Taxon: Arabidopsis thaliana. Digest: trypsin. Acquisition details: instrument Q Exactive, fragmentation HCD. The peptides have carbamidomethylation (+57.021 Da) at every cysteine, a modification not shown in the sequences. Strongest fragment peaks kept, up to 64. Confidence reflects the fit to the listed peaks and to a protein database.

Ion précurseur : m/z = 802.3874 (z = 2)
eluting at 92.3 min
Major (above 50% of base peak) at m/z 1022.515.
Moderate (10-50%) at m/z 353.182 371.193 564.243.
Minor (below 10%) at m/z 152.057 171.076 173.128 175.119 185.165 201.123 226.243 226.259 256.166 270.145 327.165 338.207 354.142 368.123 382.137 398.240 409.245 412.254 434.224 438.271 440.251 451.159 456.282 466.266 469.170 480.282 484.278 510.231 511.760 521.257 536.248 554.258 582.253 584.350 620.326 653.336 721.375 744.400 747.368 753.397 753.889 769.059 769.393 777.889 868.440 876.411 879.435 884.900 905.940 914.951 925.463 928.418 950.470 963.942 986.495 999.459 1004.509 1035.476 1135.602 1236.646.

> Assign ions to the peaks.
173.128 is a2, 201.123 is b2, 270.145 is b3-H3PO4, 368.123 is b3, 371.193 is b4-H3PO4, 382.137 is internal IS[Phospho]T, 434.224 is y4, 451.159 is b4-H2O, 469.170 is b4, 484.278 is b5-H3PO4, 511.760 is y10 2+, 521.257 is y5, 554.258 is a5, 564.243 is b5-H2O, 582.253 is b5, 620.326 is y6, 653.336 is y13-H3PO4 2+, 721.375 is y7, 753.397 is prec-H3PO4 2+, 868.440 is y8, 925.463 is y9, 1004.509 is y10-H2O, 1022.515 is y10, 1135.602 is y11, 1236.646 is y12

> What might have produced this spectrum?
SIS[Phospho]TIPGFTVSSAEK
ID confidence: 98%

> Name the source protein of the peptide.
1-phosphatidylinositol-3-phosphate 5-kinase FAB1A (FAB1A, Q0WUR5), residues 672 to 686 (not unique: other genes encoding it, 3).

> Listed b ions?
b2, b3, b4 and b5.

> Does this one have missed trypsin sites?
No site was missed.

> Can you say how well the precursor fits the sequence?
Error in ppm: +3.8 (calculated m/z 802.3844).